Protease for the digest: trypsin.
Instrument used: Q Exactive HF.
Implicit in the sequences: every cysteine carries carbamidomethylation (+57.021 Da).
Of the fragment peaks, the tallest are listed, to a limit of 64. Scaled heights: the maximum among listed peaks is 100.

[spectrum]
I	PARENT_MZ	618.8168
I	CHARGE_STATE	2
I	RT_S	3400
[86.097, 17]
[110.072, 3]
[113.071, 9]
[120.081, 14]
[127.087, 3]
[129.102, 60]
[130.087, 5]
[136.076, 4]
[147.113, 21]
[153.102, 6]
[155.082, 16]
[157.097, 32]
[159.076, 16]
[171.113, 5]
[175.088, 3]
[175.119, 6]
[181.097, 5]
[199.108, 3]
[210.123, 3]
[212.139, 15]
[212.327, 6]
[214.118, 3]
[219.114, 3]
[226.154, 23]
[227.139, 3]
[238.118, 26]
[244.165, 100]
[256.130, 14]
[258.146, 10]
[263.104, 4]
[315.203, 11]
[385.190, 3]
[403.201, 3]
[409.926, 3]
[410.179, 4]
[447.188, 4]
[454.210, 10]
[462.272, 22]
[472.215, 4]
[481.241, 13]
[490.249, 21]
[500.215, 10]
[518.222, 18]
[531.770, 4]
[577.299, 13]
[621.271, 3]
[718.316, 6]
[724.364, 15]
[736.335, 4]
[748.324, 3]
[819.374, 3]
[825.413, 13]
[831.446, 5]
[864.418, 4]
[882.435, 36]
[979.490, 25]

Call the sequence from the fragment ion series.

The neutral mass is 1235.619 Da for the 2+ precursor at m/z 618.8168.

Starting from water plus a proton (19.018), the y series reads from the C-terminus:
y1 147.113: +128.095 = K
y2 244.165: +97.052 = P
y3 315.203: +71.038 = A
y4 462.272: +147.069 = F
y5 577.299: +115.027 = D
y6 724.364: +147.065 = F
y8 882.435: +158.071 = a gap that could be A + S, or G + T
y9 979.490: +97.055 = P
Subtracting the last y ion from MH+: 257.14 = a gap that could be A + W, or E + K, or R + T

b series, reading in from the N-terminus, initial value a proton (1.007):
b ion 157.097: +156.090 = a gap that could be R, or G + V
b ion 258.146: +101.049 = T

Together the steps give <156.090>TP<158.071>FDFAPK, with each open stretch written as its mass.

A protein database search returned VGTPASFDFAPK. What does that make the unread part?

VG accounts for the 156.090 gap (calc. 156.090).
AS accounts for the 158.071 gap (calc. 158.069).
Its calculated mass is 1235.619 Da, and the precursor gives 1235.619.

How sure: 0.99
Ions assigned: 120.081 imm. F; 129.102 a2; 130.087 y1-NH3; 147.113 y1; 157.097 b2; 159.076 internal-GT; 171.113 internal-TP-CO; 181.097 internal-TP-H2O; 199.108 internal-TP; 219.114 internal-FA; 226.154 y2-H2O; 227.139 y2-NH3; 238.118 internal-GTP-H2O; 244.165 y2; 256.130 internal-GTP; 258.146 b3; 263.104 internal-FD; 315.203 y3; 403.201 internal-PASF; 462.272 y4; 481.241 y9-H2O++; 490.249 y9++; 518.222 internal-PASFD; 531.770 y10-H2O++; 577.299 y5; 724.364 y6; 864.418 y8-H2O; 882.435 y8; 979.490 y9